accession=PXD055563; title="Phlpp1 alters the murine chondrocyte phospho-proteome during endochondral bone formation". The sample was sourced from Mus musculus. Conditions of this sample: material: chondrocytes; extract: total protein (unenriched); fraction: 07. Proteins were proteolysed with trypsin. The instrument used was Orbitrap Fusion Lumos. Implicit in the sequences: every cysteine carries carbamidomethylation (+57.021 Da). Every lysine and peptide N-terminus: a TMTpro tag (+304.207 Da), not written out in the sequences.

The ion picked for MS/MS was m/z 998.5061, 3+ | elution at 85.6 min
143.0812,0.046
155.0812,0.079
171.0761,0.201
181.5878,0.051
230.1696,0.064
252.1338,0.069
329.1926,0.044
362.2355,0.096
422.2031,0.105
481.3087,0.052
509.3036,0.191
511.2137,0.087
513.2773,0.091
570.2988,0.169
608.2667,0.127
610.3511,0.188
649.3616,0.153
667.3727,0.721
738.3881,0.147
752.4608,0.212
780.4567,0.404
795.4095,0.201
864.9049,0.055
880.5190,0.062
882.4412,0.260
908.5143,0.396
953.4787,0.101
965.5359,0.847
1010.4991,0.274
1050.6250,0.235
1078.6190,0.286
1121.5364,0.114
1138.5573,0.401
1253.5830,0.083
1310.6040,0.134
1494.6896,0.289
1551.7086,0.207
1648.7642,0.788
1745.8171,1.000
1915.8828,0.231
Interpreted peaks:
| m/z | ion |
|---|---|
| 329.1926 | y_3 +GPR |
| 513.2773 | y_5 +PS |
| 570.2988 | y_6 +G |
| 738.3881 | y_8 +PA |
| 795.4095 | y_9 +G |
| 882.4412 | y_10 +S |
| 953.4787 | y_11 +A |
| 1010.4991 | y_12 +G |
| 1138.5573 | y_13 +Q |
| 1253.5830 | y_14 +D |
| 1310.6040 | y_15 +G |
| 1494.6896 | y_17 +PS |
| 1551.7086 | y_18 +G |
| 1648.7642 | y_19 +P |
| 1745.8171 | y_20 +P |
| 1915.8828 | y_22 +P[+15.9949]G |
| 362.2355 | b_1 +G |
| 509.3036 | b_2 +F |
| 610.3511 | b_3 +T |
| 667.3727 | b_4 +G |
| 780.4567 | b_5 +L |
| 908.5143 | b_6 +Q |
| 965.5359 | b_7 +G |
| 1078.6190 | b_8 +L |
| 1121.5364 | y_13-NH3 |
| 864.9049 | y_20-NH3++ |
| 649.3616 | b_4-H2O |
| 481.3087 | a_2 |
| 752.4608 | a_5 |
| 880.5190 | a_6 |
| 1050.6250 | a_8 |
| 143.0812 | int. P[+15.9949]G-CO |
| 155.0812 | int. GP |
| 171.0761 | int. P[+15.9949]G |
| 252.1338 | int. GPP |
| 422.2031 | int. P[+15.9949]GPPG |
| 511.2137 | int. PGPSGD |
What it could be:
  GFTGLQGLP[+15.9949]GPPGPSGDQGASGPAGPSGPR | 0.60
  GFTGLQGLPGPP[+15.9949]GPSGDQGASGPAGPSGPR | 0.10
Neutral mass: 2992.496 Da